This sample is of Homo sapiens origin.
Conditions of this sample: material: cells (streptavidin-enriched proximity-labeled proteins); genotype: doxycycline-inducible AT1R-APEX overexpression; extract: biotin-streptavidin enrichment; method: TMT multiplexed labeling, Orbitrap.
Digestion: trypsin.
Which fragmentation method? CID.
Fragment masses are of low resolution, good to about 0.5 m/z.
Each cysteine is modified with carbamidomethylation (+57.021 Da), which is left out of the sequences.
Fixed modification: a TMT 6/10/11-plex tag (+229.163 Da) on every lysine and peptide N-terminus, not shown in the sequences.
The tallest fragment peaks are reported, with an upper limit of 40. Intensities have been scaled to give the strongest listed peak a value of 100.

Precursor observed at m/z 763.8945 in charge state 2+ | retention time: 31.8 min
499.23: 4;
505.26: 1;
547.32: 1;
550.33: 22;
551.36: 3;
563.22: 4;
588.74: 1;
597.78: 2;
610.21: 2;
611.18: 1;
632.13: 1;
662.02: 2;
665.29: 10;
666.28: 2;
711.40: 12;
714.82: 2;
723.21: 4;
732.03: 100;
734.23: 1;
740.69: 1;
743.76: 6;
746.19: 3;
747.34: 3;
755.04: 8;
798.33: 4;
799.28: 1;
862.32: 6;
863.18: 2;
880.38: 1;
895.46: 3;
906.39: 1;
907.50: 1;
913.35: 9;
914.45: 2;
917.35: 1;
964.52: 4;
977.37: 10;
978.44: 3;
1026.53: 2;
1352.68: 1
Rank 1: M[Oxidation]ADALDN[Deamidated]YVIR (confidence 0.99)
PTMs: oxidation on M1 and deamidation on N7 | Calculated mass: 1525.7649 Da | Error: +6.2 ppm | Explained intensity: 31% | Bond coverage: 4 of 10 | Species: Homo sapiens | Residues the ladder does not order: M1-D3, A4-L5, Y8-R11
Annotation: 550.33 -> y4, 665.29 -> y5, 964.52 -> y8, 563.22 -> b3, 747.34 -> b5, 862.32 -> b6, 977.37 -> b7, 755.04 -> p-18^2+, 551.36 -> y4 isotope, 666.28 -> y5 isotope, 863.18 -> b6 isotope, 978.44 -> b7 isotope